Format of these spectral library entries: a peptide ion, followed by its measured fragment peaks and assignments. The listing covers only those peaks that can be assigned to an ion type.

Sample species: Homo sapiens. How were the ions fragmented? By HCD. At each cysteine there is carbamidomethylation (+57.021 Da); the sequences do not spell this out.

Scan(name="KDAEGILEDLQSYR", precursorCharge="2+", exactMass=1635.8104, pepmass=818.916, peaks=[(136.0754,0.589,"Y immonium"),(159.0761,0.126,"internal DA-CO"),(171.1124,0.070,"internal GI"),(175.1187,0.425,"y1"),(187.0707,0.184,"internal DA"),(201.0863,0.072,"internal AE"),(215.1382,0.114,"internal LE-CO"),(226.1183,0.351,"b2-H2O"),(227.1021,0.227,"b2-NH3"),(242.1486,0.065,"internal LQ"),(243.1325,0.109,"internal LE"),(244.1283,0.412,"b2"),(258.1084,0.115,"internal AEG"),(315.1658,0.173,"b3"),(316.1139,0.162,"internal DAE"),(408.1899,0.071,"y3-NH3"),(425.2132,0.135,"y3"),(444.2100,0.107,"b4"),(586.3185,0.289,"a6"),(614.3134,0.196,"b6"),(666.3545,0.560,"y5"),(781.3863,0.304,"y6"),(810.3957,0.074,"p-NH3^2+"),(910.4231,0.508,"y7"),(1023.5076,1.000,"y8"),(1136.5846,0.180,"y9"),(1193.6178,0.793,"y10"),(1322.6603,0.253,"y11"),(1393.6962,0.452,"y12"),(1508.7163,0.496,"y13")])
Certainty: 90%